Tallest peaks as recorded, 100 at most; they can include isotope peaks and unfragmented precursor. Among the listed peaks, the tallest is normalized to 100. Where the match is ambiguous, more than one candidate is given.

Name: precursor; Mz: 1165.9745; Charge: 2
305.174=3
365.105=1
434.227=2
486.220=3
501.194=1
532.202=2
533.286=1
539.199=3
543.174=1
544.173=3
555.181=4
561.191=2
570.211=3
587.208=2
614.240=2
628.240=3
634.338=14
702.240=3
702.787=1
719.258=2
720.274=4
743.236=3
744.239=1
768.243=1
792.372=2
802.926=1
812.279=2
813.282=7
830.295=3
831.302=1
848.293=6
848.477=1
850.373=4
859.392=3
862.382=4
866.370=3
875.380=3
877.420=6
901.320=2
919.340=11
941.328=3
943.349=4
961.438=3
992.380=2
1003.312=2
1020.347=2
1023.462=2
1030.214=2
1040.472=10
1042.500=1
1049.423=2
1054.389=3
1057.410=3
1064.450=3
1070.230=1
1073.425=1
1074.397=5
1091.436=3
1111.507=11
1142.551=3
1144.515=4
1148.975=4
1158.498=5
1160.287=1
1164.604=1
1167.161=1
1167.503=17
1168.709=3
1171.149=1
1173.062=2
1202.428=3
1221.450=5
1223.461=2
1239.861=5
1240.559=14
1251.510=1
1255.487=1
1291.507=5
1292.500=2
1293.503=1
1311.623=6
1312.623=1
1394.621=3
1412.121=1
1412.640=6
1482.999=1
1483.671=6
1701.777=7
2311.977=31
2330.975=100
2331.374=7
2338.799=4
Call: EMANDASEATAEAYNETVEGTK (confidence 0.90)
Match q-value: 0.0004
Precursor neutral mass: 2329.934 Da
Stretches of unproven order: E1-D5, N15-E16, G20-K22
Assignments: 305.174 y(3) | 434.227 y(4) | 533.286 y(5) | 543.174 b(5)-18 | 544.173 b(5)-17 | 561.191 b(5) | 634.338 y(6) | 702.240 b(7)-17 | 719.258 b(7) | 830.295 b(8)-18 | 831.302 b(8)-18+i | 848.293 b(8) | 850.373 y(16)^2 | 859.392 y(8)-18 | 877.420 y(8) | 901.320 b(9)-18 | 919.340 b(9) | 1023.462 y(9)-17 | 1040.472 y(9) | 1073.425 b(11)-18 | 1074.397 b(11)-17 | 1091.436 b(11) | 1111.507 y(10) | 1240.559 y(11) | 1291.507 b(13) | 1292.500 b(13)+i | 1293.503 b(13)+2i | 1311.623 y(12) | 1312.623 y(12)+i | 1394.621 y(13)-18 | 1412.640 y(13) | 1483.671 y(14) | 2330.975 precursor

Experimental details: The peptides result from digestion with trypsin. Mass spectrometer used: timsTOF Pro.